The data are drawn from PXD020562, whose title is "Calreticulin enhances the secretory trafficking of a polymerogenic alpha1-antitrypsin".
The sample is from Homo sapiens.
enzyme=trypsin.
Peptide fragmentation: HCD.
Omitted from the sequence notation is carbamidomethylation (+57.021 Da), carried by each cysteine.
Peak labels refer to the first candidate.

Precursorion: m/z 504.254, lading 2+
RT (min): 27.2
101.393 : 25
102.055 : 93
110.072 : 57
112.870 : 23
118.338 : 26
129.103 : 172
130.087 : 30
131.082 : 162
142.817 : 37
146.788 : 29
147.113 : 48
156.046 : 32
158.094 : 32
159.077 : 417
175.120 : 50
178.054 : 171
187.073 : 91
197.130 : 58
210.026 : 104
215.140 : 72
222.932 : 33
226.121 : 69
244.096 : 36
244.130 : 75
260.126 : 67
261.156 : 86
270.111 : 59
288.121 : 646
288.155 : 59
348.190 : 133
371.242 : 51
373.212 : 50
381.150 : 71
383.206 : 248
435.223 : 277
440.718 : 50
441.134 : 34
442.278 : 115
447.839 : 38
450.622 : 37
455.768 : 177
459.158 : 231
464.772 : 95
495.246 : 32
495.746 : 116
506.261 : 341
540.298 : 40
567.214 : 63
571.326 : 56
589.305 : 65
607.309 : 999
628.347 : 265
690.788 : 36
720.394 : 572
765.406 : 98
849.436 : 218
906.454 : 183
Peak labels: 147.113 [y1], 261.156 [y2], 348.190 [y3], 435.223 [y4], 506.261 [y5], 607.309 [y6], 720.394 [y7], 849.436 [y8], 906.454 [y9], 159.077 [b2], 288.121 [b3], 129.103 [y1-H2O], 130.087 [y1-NH3], 244.130 [y2-NH3], 270.111 [b3-H2O], 131.082 [a2], 260.126 [a3], 495.746 [precursor-NH3++], 187.073 [internal-GE], 197.130 [internal-IT-H2O], 215.140 [internal-IT], 373.212 [internal-ITAS], 102.055 [imm E]
Candidates, best first:
1. TGEITASSNK	0.99
PTMs: none | Elemental formula: C40H70N12O18 | Calculated monoisotopic mass: 1006.4931 Da | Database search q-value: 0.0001 | Protein: Nuclear protein localization protein 4 homolog (NPLOC4, Q8TAT6) | Protein positions: 53-62 | Neutral mass: 1006.493 Da | Order not fixed by the main ion series: none